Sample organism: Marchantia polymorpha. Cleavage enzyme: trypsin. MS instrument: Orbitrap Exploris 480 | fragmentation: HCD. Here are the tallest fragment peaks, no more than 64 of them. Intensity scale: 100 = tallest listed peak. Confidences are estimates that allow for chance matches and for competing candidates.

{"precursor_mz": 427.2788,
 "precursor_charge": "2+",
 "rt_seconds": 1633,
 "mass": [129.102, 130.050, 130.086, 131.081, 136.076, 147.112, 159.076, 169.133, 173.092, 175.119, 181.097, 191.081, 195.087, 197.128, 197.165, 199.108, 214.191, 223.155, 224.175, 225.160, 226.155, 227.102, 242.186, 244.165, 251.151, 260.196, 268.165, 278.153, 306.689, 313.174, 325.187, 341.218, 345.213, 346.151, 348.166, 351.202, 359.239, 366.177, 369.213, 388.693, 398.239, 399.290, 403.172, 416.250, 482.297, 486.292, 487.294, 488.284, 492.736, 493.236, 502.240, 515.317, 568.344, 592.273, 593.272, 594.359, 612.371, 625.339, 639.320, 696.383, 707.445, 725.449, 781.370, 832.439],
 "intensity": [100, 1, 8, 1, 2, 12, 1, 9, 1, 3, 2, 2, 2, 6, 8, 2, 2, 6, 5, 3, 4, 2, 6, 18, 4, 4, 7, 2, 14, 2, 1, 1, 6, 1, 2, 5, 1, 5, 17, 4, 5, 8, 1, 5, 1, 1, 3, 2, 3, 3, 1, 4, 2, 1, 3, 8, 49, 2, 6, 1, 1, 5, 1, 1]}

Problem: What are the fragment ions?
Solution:
y1 +K: 147.112
y2 +P: 244.165
y3 +T: 345.213
y4 +A: 416.250
y5 +V: 515.317
y6 +P: 612.371
y6^2: 306.689
y7 +L: 725.449
b2 +KL: 242.186
b7: 707.445
y1-H2O: 129.102
y1-NH3: 130.086
y2-H2O: 226.155
y4-H2O: 398.239
y6-H2O: 594.359
b2-H2O: 224.175
b2-NH3: 225.160
a2: 214.191
internal-PVA: 268.165
internal-PVAT: 369.213

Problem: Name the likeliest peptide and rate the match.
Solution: KLPVATPK, 99%

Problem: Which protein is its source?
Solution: Uncharacterized protein (AXG93_2018s1470, A0A176WCS6), residues 444 to 451 (other genes whose proteins hold it: 1).

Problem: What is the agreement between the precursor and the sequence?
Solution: The calculated m/z is 427.2789, so the error is -0.3 ppm.

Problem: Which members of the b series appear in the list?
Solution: b2 and b7.